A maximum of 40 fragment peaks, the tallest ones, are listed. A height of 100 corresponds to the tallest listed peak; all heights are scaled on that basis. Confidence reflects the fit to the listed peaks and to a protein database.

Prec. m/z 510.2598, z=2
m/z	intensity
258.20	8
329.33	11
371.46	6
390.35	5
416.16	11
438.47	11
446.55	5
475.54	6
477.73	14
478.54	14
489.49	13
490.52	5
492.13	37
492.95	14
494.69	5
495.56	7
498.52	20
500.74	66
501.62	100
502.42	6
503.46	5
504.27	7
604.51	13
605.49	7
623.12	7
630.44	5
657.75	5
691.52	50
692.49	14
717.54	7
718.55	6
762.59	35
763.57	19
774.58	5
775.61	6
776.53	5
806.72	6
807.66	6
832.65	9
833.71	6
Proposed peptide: SGLASDVNTR
Assignment confidence: very strong
Also possible: none in contention
Formula: C40H70N14O17; Calculated mass: 1018.5043 Da; Explained intensity: 51%; Bonds covered: 6 of 9; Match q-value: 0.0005; Order not fixed by the main ion series: S1-G2, N8-R10
Explained peaks:
mz,ion
390.35,y3
489.49,y4
604.51,y5
691.52,y6
762.59,y7
438.47,y8++
329.33,b4
416.16,b5
630.44,b7
501.62,p-H2O++
490.52,y4 M+1
605.49,y5 M+1
692.49,y6 M+1
763.57,y7 M+1

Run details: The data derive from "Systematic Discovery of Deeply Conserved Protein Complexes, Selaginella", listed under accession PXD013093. The sample material stems from Selaginella moellendorffii. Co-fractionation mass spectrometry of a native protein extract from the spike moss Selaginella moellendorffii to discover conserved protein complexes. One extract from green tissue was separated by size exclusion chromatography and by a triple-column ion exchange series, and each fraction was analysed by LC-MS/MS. Native extract in Tris/NaCl/NP40 buffer; SEC or triple-column ion exchange (PolyWax, PolyWax, PolyCAT) HPLC fractionation; SP3 or ultrafiltration buffer exchange, reduction/alkylation, trypsin digest, C18 desalting; 75 min data-dependent LC-MS/MS on Orbitrap Fusion/Lumos. Conditions of this sample: run type: fraction series; material: green tissue; extract: native protein extract, size exclusion chromatography; fraction: SEC fraction 20. Digested with trypsin. Run on Orbitrap Fusion Lumos. MS2 resolution: low (0.5 m/z tolerance).